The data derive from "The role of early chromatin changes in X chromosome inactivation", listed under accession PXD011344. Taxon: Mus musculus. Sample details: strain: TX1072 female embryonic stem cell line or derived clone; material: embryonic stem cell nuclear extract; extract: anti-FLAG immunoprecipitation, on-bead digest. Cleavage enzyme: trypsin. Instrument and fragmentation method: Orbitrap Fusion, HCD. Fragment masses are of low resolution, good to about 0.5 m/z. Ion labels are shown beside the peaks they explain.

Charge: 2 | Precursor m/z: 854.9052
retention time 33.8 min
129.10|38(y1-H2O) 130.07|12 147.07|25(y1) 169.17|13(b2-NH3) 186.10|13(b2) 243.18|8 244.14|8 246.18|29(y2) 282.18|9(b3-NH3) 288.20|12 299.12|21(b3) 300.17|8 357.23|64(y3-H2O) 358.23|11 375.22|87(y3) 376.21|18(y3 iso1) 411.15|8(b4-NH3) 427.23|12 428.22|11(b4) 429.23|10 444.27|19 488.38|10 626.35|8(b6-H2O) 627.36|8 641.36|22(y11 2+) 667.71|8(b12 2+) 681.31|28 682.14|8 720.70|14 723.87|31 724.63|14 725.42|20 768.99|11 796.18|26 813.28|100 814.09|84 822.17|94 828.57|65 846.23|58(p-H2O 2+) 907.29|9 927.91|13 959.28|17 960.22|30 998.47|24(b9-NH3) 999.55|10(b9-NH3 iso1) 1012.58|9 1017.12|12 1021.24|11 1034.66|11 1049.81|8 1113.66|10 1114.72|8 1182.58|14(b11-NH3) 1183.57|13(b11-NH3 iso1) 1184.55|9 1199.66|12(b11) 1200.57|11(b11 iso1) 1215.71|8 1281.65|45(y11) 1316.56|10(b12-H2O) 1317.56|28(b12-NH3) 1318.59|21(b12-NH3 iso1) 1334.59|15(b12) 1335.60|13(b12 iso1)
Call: QGLETDNKELAC(diox)EVK
Est. probability: 0.90
Mods: dioxidation on C12; Calculated mass: 1707.7985 Da; Precursor mass error: -1.6 ppm; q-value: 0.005; Source protein: Myosin-10 (Myh10, Q61879); Residues: 1227-1241; Protein's organism: Mus musculus; Observed mass: 1707.796 Da